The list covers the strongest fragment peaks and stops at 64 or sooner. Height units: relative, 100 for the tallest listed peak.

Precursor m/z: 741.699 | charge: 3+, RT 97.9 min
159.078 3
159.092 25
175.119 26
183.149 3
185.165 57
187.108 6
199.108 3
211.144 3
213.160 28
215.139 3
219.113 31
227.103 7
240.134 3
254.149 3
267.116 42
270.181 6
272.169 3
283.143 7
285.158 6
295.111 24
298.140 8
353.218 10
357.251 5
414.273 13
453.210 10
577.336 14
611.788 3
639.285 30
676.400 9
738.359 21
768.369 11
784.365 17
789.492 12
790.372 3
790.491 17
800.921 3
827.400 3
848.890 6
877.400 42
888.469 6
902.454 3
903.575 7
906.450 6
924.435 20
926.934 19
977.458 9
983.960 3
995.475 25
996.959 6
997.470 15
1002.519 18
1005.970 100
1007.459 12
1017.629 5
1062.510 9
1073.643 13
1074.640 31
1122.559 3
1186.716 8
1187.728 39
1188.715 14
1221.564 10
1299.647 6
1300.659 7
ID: VLGTVGEPINPEAWVWYDR plus a sodium ion in place of a proton (+21.982 Da), site not determined [probable, 90%]
From protein: Acetyl-coenzyme A synthetase (acsA, A1BAR9)
Position in protein: 382-400
Annotated peaks:
159.09  imm. W
175.12  y1
183.15  internal PI-CO
185.17  a2
199.11  internal PE-CO
211.14  internal PI
213.16  b2
227.10  internal PE
270.18  b3
298.14  internal PEA
353.22  b4-H2O
453.21  y3
639.29  y4
738.36  y5
848.89  y13^2
877.40  y14^2
924.44  y6
926.93  y15^2
977.46  y16^2
995.48  y7
996.96  y17-H2O^2
1002.52  b10
1005.97  y17^2
1062.51  y18^2
1221.56  y9
1299.65  b13
1300.66  b13 M+1

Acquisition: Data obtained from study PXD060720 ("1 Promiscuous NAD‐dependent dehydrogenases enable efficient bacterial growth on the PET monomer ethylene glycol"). The sample was prepared from Paracoccus denitrificans SD1. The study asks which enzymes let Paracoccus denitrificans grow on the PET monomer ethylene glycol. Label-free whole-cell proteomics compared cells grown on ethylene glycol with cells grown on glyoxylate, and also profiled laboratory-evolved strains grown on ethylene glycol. Sample conditions: material: cells. Enzymatic digestion was performed using trypsin. Fragmentation by HCD; spectra measured on Orbitrap Exploris 480.